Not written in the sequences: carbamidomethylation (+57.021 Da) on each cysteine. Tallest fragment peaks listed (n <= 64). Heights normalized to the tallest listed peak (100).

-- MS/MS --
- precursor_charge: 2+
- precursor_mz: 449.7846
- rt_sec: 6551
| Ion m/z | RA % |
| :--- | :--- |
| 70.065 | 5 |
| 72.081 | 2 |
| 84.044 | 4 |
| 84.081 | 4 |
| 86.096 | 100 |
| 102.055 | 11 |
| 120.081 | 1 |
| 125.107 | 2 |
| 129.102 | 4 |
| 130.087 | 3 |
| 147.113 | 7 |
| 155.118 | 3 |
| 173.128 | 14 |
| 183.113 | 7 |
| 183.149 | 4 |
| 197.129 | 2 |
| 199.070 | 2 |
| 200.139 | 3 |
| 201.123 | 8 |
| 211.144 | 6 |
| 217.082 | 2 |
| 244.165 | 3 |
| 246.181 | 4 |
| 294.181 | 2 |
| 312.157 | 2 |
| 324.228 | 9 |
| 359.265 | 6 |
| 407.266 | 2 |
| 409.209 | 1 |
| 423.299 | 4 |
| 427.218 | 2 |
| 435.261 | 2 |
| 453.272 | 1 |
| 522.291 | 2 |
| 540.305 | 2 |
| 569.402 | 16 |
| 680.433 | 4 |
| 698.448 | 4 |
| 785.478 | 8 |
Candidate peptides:
1. LSEPILVK (99%)
Calculated monoisotopic mass: 897.5535 Da | Error: +1.3 ppm | Backbone bonds with an ion: 7 of 7 | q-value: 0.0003 | Precursor neutral mass: 897.555 Da | Residues the ladder does not order: none
Assignments: y1 (147.113) | y2 (246.181) | y3 (359.265) | y5 (569.402) | y6 (698.448) | y7 (785.478) | b2 (201.123) | b4 (427.218) | b5 (540.305) | y1-H2O (129.102) | y1-NH3 (130.087) | y6-H2O (680.433) | b2-H2O (183.113) | b3-H2O (312.157) | b4-H2O (409.209) | b5-H2O (522.291) | a2 (173.128) | internal PI-CO (183.149) | internal SE-H2O (199.070) | internal PI (211.144) | internal SE (217.082) | internal PIL (324.228) | internal PILV (423.299) | internal EPIL (453.272) | imm P (70.065) | imm V (72.081) | imm E-H2O (84.044) | imm K-NH3 (84.081) | imm L/I (86.096) | imm E (102.055)

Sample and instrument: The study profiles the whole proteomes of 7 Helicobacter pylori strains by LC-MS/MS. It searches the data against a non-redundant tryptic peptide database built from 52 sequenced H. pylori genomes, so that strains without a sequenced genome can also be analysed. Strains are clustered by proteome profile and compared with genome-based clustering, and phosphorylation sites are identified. Sample conditions: organism: Helicobacter pylori. Protease used: trypsin.